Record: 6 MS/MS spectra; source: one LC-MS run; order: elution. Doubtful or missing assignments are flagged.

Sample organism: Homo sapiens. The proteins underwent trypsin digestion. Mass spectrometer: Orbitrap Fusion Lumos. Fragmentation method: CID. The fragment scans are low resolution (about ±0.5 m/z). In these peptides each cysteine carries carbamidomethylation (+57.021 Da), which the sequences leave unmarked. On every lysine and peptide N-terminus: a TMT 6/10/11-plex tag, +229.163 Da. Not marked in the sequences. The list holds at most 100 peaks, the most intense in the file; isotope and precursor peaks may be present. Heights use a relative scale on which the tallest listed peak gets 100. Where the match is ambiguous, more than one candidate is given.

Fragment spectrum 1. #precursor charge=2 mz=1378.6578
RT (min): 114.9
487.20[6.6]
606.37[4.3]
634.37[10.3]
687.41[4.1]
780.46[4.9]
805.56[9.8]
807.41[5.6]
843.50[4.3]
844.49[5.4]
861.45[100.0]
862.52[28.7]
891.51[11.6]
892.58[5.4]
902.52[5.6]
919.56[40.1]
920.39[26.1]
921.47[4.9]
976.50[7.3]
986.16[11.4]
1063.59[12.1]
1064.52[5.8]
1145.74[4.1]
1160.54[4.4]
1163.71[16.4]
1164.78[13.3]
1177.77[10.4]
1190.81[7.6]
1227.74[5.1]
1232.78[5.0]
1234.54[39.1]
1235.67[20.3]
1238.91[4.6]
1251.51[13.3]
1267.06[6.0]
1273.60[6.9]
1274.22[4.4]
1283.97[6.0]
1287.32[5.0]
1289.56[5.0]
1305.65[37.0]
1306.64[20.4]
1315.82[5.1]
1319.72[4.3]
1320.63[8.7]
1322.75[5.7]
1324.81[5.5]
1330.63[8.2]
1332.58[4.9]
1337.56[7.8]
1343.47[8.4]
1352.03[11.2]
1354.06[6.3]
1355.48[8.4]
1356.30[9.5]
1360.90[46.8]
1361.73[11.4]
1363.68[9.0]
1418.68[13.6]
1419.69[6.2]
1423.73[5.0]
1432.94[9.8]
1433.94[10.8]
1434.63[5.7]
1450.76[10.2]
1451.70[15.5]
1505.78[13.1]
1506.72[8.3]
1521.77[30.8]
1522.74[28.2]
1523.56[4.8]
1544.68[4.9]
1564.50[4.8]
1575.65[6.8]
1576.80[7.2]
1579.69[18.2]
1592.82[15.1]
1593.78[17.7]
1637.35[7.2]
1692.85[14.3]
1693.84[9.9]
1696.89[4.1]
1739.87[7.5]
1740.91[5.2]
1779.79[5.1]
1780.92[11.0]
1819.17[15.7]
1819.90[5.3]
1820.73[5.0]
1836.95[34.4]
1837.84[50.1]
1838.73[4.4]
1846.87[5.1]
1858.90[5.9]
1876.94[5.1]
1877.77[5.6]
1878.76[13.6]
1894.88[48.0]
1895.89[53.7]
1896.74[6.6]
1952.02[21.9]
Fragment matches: 487.20 [b2] | 606.37 [a3] | 634.37 [b3] | 687.41 [y6] | 805.56 [b5] | 843.50 [y8-H2O] | 844.49 [y8-NH3] | 861.45 [y8] | 862.52 [y8 isotope] | 891.51 [a6] | 902.52 [b6-NH3] | 919.56 [b6] | 920.39 [b6 isotope] | 976.50 [y9] | 1063.59 [y10] | 1064.52 [y10 isotope] | 1160.54 [y11-NH3] | 1163.71 [b8] | 1164.78 [b8 isotope] | 1177.77 [y11] | 1234.54 [y12] | 1235.67 [y12 isotope] | 1305.65 [y13] | 1306.64 [y13 isotope] | 1319.72 [b10-H2O] | 1320.63 [b10-NH3] | 1337.56 [b10] | 1418.68 [y14] | 1419.69 [y14 isotope] | 1450.76 [b11] | 1505.78 [y15] | 1506.72 [y15 isotope] | 1521.77 [b12] | 1522.74 [b12 isotope] | 1592.82 [y16] | 1593.78 [y16 isotope] | 1692.85 [b14] | 1693.84 [b14 isotope] | 1739.87 [y17] | 1740.91 [y17 isotope] | 1779.79 [b15] | 1819.90 [y18-NH3] | 1820.73 [y18-NH3 isotope] | 1836.95 [y18] | 1876.94 [b16-H2O] | 1877.77 [b16-H2O isotope] | 1894.88 [b16] | 1895.89 [b16 isotope]
Candidate: EQFGNNPFSSLAGNSDSSSSQPLR with an M+1 precursor
Estimated probability: 95%
Alternatives: none

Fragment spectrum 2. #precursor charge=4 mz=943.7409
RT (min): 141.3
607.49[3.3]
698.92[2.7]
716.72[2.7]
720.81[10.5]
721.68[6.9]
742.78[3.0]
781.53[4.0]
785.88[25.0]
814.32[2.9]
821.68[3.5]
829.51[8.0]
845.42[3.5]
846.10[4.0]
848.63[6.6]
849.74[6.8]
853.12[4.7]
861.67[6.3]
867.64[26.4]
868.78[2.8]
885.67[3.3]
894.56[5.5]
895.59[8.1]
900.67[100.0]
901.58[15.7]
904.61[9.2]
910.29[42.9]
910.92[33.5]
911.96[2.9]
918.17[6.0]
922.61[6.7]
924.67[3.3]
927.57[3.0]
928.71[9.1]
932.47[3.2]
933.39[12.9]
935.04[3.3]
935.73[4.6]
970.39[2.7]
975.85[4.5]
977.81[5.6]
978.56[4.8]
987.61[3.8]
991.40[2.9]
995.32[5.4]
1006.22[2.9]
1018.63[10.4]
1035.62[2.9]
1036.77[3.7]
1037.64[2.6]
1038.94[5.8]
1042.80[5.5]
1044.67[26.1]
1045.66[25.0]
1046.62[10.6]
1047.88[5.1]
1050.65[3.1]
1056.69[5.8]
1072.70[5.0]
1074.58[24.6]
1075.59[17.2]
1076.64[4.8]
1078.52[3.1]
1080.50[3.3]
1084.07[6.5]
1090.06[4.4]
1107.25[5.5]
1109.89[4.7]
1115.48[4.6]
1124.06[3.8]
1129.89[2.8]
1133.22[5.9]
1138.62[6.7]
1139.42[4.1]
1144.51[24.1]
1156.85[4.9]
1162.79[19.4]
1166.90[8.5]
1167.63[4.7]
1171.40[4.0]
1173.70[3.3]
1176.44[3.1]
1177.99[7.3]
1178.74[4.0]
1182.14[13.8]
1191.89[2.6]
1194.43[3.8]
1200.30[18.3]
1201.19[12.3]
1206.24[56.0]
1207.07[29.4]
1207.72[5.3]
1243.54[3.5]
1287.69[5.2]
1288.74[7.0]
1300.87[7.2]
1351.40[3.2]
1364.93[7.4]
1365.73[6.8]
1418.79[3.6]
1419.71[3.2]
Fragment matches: 607.49 [y5] | 848.63 [y7] | 910.29 [b12++] | 1044.67 [y9] | 1074.58 [b8] | 1075.59 [b8 isotope] | 1173.70 [y10] | 1287.69 [y11] | 1418.79 [y12] | 1419.71 [y12 isotope]
Candidate: LSQTSNVDKEEEAVTIEMNEPVQLTFALR and a sodium ion in place of a proton (+21.982 Da), position not fixed by the fragments
Estimated probability: 90%
Alternatives: none

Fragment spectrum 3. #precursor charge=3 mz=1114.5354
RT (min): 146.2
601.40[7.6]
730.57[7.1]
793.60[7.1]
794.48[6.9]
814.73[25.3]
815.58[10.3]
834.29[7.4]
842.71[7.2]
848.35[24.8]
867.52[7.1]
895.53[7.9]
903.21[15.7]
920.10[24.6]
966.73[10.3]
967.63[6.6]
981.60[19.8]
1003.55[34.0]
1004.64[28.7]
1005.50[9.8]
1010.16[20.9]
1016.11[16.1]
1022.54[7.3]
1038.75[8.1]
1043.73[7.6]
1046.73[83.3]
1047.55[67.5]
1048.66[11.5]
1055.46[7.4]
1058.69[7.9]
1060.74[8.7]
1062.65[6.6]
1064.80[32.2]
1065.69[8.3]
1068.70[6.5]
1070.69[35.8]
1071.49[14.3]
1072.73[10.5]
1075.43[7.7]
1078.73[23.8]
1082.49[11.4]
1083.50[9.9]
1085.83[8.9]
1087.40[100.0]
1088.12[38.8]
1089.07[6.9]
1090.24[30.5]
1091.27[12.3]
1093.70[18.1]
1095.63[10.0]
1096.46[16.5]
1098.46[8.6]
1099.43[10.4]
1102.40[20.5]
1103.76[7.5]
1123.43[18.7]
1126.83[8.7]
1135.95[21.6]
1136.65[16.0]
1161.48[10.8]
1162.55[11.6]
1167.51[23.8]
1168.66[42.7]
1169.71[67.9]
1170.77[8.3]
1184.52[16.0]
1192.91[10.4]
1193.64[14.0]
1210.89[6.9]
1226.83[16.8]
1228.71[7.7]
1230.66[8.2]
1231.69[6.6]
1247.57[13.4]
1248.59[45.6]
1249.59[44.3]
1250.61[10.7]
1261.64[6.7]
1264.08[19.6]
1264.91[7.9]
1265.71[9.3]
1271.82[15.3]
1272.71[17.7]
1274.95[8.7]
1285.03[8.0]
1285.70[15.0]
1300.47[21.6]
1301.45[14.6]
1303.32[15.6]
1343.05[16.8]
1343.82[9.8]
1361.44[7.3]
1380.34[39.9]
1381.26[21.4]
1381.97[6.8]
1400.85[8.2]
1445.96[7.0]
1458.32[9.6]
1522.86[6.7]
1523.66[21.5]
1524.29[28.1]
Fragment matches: 793.60 [b5] | 1003.55 [b7] | 1046.73 [y19++] | 1060.74 [b8] | 1070.69 [y9] | 1071.49 [y9 isotope] | 1087.40 [b19++] | 1090.24 [y20++] | 1161.48 [b9] | 1167.51 [y10] | 1169.71 [y22++] | 1184.52 [b21++] | 1230.66 [b10-H2O] | 1231.69 [b10-H2O isotope] | 1248.59 [b10] | 1249.59 [b10 isotope] | 1261.64 [b23++] | 1274.95 [y24++] | 1303.32 [y25++] | 1400.85 [b25++] | 1458.32 [b26++] | 1523.66 [b27++]
Candidate: FDPFGPIGTSPPGPN[+0.9840]PDHLPPPGYDDMYL with an M+1 precursor
Estimated probability: 45%
Alternatives: FDPFGPIGTSPPGPNPDHLPPPGYDDMYL with an M+2 precursor (15%)
Either deamidation, or the instrument picked a heavier isotope.

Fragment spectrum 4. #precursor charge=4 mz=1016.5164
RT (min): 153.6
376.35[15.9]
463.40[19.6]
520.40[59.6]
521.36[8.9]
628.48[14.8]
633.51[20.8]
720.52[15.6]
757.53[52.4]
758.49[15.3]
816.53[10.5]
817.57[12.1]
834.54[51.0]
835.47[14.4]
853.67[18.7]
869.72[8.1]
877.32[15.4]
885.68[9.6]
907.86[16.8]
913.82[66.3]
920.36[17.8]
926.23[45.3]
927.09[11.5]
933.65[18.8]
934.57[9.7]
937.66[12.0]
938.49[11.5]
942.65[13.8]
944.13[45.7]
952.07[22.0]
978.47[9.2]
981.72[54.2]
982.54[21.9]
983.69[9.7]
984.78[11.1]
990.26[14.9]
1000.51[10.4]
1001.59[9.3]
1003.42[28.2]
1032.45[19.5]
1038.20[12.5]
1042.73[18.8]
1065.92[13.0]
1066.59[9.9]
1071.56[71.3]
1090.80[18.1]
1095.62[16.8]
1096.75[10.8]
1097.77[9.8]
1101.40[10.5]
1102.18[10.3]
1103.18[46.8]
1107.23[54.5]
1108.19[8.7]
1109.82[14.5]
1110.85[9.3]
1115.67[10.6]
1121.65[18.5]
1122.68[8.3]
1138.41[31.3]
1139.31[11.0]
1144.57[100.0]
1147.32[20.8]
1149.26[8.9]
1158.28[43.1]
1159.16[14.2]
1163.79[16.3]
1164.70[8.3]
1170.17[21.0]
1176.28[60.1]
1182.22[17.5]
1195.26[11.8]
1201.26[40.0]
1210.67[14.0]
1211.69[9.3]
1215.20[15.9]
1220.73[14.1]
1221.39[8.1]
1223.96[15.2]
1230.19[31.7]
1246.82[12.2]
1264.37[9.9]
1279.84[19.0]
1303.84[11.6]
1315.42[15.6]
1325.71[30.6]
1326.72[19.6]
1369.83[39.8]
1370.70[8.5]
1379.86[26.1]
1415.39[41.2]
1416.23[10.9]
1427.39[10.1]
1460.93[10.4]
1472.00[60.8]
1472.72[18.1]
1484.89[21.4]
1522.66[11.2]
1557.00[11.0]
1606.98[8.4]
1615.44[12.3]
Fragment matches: nothing assigned
Candidate: no confident match

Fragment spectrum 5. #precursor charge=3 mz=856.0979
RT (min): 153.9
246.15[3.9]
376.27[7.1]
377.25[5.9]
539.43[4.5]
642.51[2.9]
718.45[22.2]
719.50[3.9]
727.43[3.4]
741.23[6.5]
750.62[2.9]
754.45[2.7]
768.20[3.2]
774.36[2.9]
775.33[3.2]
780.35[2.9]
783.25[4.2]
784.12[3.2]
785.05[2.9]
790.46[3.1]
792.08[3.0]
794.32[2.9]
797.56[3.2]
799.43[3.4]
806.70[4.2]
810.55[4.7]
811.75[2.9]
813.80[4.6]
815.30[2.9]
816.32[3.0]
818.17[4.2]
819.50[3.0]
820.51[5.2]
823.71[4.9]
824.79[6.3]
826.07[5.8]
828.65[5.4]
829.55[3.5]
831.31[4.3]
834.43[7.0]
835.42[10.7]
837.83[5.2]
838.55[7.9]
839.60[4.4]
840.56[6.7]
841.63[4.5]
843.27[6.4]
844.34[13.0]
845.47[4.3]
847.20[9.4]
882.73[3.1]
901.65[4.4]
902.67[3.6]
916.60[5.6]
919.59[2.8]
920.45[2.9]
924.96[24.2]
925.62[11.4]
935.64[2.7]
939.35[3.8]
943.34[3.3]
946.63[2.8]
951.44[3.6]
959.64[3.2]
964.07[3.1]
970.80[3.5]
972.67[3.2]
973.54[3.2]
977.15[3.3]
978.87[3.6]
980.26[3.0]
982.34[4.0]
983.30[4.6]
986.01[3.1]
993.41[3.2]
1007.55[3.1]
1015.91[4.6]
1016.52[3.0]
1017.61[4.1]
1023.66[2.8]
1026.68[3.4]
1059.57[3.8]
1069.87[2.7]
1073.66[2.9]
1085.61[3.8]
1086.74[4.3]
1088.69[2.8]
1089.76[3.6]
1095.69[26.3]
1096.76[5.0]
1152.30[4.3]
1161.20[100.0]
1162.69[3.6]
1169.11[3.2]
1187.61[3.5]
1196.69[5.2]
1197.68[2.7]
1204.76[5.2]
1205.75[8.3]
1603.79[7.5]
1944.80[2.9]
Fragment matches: 246.15 [y2] | 718.45 [b4] | 719.50 [b4 isotope] | 754.45 [b11++] | 775.33 [b5] | 844.34 [a6] | 924.96 [y17++] | 925.62 [b14++] | 946.63 [y9] | 1017.61 [b16++] | 1059.57 [y10] | 1095.69 [y20++] | 1161.20 [b19++] | 1196.69 [b20++]
Candidate: FPEDGPELEEILTQLATADAR, carrying a sodium ion in place of a proton (+21.982 Da) at an undetermined site
Estimated probability: 40%
Alternatives: none

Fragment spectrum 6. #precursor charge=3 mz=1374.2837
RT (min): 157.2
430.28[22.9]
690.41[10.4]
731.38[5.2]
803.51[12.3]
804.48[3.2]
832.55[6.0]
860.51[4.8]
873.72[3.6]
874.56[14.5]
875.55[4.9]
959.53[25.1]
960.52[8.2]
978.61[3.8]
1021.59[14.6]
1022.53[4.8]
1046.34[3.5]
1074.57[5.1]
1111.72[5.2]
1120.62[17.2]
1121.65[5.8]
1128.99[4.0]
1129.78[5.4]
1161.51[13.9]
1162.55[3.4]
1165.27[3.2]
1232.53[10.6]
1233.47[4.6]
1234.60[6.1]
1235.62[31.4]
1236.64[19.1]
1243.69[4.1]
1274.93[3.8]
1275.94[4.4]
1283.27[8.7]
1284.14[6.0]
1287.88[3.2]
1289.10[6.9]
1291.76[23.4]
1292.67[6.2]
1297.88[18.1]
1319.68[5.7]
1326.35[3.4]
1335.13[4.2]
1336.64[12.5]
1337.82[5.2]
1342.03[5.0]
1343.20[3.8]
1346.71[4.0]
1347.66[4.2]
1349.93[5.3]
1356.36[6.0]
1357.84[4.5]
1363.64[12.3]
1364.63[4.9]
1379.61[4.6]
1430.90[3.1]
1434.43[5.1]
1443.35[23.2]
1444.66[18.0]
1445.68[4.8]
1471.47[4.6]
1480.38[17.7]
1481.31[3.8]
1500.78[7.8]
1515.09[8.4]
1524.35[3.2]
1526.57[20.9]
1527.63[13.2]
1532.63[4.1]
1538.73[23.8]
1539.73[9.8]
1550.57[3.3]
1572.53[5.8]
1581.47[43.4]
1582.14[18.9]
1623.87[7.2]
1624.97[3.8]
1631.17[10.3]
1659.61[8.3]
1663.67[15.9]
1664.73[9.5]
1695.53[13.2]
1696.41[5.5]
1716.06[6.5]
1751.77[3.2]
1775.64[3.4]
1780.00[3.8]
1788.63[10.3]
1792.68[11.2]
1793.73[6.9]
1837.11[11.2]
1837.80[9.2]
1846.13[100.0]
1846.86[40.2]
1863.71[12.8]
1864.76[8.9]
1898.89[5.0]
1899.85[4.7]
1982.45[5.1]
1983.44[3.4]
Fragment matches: 430.28 [y4] | 690.41 [b5] | 731.38 [y6] | 803.51 [b6] | 804.48 [b6 isotope] | 832.55 [y14++] | 860.51 [y7] | 874.56 [b7] | 875.55 [b7 isotope] | 959.53 [y8] | 960.52 [y8 isotope] | 1021.59 [b8] | 1022.53 [b8 isotope] | 1074.57 [y9] | 1111.72 [y19++] | 1120.62 [b9] | 1121.65 [b9 isotope] | 1128.99 [b19++] | 1161.51 [y10] | 1162.55 [y10 isotope] | 1232.53 [y11] | 1233.47 [y11 isotope] | 1235.62 [b10] | 1236.64 [b10 isotope] | 1291.76 [y22++] | 1297.88 [b22++] | 1319.68 [b11-NH3] | 1336.64 [b11] | 1337.82 [b11 isotope] | 1363.64 [y12] | 1364.63 [y12 isotope] | 1443.35 [y25++] | 1444.66 [b24++] | 1480.38 [b25++] | 1500.78 [y26++] | 1526.57 [y13] | 1527.63 [y13 isotope] | 1538.73 [b13] | 1539.73 [b13 isotope] | 1581.47 [b27++] | 1623.87 [y28++] | 1631.17 [b28++] | 1659.61 [y29++] | 1663.67 [y14] | 1664.73 [y14 isotope] | 1695.53 [b29++] | 1788.63 [b30++] | 1792.68 [y15] | 1793.73 [y15 isotope] | 1837.11 [y33++ or b31-H2O++] | 1846.13 [b31++] | 1846.86 [y16-NH3] | 1863.71 [y16] | 1864.76 [y16 isotope] | 1898.89 [b16] | 1899.85 [b16 isotope]
Candidate: SMNGALAFVDTSDCTVMNIAEHYMASDVEWDPTGR with an M+1 precursor
Estimated probability: 75%
Alternatives: SMNGALAFVDTSDCTVMN[+0.9840]IAEHYMASDVEWDPTGR (25%)
Either deamidation, or the instrument picked a heavier isotope.